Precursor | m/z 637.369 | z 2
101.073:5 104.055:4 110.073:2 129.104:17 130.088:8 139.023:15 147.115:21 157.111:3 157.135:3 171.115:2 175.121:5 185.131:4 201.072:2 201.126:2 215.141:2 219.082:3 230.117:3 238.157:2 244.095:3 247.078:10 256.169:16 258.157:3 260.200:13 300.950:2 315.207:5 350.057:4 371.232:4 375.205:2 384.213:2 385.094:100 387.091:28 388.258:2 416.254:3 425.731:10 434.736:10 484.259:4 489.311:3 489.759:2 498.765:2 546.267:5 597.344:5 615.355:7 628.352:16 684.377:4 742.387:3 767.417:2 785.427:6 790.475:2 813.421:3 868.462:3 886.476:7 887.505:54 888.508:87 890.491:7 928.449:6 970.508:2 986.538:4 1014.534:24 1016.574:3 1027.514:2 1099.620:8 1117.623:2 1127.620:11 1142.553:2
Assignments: 147.115 (y1 +K); 260.200 (y2 +I); 388.258 (y3 +Q); 489.311 (y4 +T); 790.475 (y7 +IST); 1016.574 (y9 +PE); 1117.623 (y10 +T); 258.157 (b2 +RT); 484.259 (b4 +PE); 597.344 (b5 +I); 684.377 (b6 +S); 785.427 (b7 +T); 886.476 (b8 +T); 1014.534 (b9 +Q); 1127.620 (b10 +I); 129.104 (y1-H2O); 130.088 (y1-NH3); 371.232 (y3-NH3); 1099.620 (y10-H2O); 767.417 (b7-H2O); 384.213 (b7-H2O^2); 868.462 (b8-H2O); 434.736 (b8-H2O^2); 498.765 (b9-H2O^2); 986.538 (a9); 101.073 (Q immonium)
ID: RTPEISTTQIK, very high, 99%
Modified residues: none
Molecular formula: C54H96N16O19
Calculated monoisotopic mass: 1272.7038 Da
Explained intensity: 29%
Backbone bonds with an ion: 9 of 10
Measured neutral mass: 1272.723 Da

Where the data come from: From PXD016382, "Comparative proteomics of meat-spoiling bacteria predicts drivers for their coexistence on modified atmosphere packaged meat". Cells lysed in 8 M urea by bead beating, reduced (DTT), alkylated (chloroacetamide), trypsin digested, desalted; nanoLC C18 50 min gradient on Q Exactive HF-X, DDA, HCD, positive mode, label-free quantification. Sample conditions: material: bacterial cells; medium: meat simulation medium; time: exponential growth phase. Peptides were produced with trypsin as the protease. Mass spectrometer Q Exactive HF-X, fragmentation HCD.